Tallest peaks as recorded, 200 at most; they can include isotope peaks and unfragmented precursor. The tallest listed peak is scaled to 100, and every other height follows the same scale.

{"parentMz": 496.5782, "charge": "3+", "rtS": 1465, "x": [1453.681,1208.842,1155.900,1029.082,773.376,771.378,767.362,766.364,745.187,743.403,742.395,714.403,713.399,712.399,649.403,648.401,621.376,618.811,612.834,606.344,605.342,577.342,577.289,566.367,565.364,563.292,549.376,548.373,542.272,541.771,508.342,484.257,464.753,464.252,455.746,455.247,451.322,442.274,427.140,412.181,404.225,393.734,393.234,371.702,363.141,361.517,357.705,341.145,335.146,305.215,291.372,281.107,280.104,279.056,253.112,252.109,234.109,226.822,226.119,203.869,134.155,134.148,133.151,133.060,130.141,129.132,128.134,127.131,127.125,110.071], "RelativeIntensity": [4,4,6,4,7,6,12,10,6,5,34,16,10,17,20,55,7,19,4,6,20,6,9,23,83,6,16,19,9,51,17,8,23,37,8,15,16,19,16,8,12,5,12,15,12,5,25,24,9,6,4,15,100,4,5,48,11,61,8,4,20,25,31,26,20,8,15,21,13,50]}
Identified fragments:
110.07 immonium H
127.13 tag reporter
127.13 tag reporter
128.13 tag reporter
129.13 tag reporter
130.14 tag reporter
133.15 tag reporter
134.15 tag reporter
134.16 tag reporter
234.11 y2
305.22 tag ion
341.15 internal PQD
371.70 b3^2
412.18 internal PQDA
442.27 b1
484.26 b5^2
541.77 b6^2
542.27 b6^2 13C
577.29 b7^2
577.34 a2
605.34 b2
606.34 b2 13C
618.81 b8-18^2
714.40 a3
742.40 b3
743.40 b3 13C
Best candidate: (tmtpro)-HYHPQDATTN
Assignment confidence: firm, 99%
Other possibilities: n/a
Modified residues: a TMTpro tag on the N-terminus | Elemental formula: C58[13C]7H95N17[15N]2O21 | Monoisotopic mass: 1486.7125 Da | Bonds covered: 7 of 9 | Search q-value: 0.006 | Cleavage: one end was not made by the enzyme | Order not fixed by the main ion series: P4-Q5, T9-N10

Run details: For digestion, trypsin was used. Acquisition instrument: Orbitrap Fusion Lumos.